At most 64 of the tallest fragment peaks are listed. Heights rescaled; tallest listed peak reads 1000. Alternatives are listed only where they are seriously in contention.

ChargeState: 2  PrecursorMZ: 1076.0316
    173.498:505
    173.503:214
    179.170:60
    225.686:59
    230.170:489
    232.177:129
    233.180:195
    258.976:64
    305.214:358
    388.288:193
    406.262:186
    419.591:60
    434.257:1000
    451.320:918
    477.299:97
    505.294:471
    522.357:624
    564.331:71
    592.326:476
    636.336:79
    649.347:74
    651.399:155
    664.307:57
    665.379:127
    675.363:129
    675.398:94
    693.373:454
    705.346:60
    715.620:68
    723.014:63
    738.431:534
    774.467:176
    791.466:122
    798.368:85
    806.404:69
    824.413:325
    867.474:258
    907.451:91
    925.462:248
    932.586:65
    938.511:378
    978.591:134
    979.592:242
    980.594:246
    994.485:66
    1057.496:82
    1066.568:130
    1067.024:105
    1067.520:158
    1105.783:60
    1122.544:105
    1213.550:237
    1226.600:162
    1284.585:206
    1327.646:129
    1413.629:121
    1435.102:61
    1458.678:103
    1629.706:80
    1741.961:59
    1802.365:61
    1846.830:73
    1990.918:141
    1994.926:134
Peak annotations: [(451.320, "y1"), (522.357, "y2"), (651.399, "y3"), (738.431, "y4"), (867.474, "y5"), (938.511, "y6"), (1066.568, "y7"), (1226.600, "y8"), (1327.646, "y9"), (1458.678, "y10"), (434.257, "b1"), (505.294, "b2"), (592.326, "b3"), (693.373, "b4"), (824.413, "b5"), (925.462, "b6"), (1213.550, "b8"), (1284.585, "b9"), (1413.629, "b10"), (1629.706, "b12"), (675.363, "b4-H2O"), (806.404, "b5-H2O"), (907.451, "b6-H2O"), (406.262, "a1"), (477.299, "a2"), (564.331, "a3"), (665.379, "a4"), (1067.024, "precursor-H2O²⁺"), (1067.520, "precursor-NH3²⁺"), (305.214, "cleaved tag")]
Possible sequences:
1. (+304.21)-EASTMTC(+57.02)QAESEAK(+304.21) (0.99)
Precursor mass error: +0.3 ppm; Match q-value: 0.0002; Protein match: GPRIN family member 3 (Gprin3, A0ABK0LZG4); Position in protein: 342-355; Order not shown by the fragments: none

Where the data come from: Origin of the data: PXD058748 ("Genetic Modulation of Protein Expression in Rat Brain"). Species: Rattus norvegicus. Experimental condition: material: whole brain. Digested with trypsin. The instrument in this experiment was Orbitrap Fusion; ions were fragmented by HCD.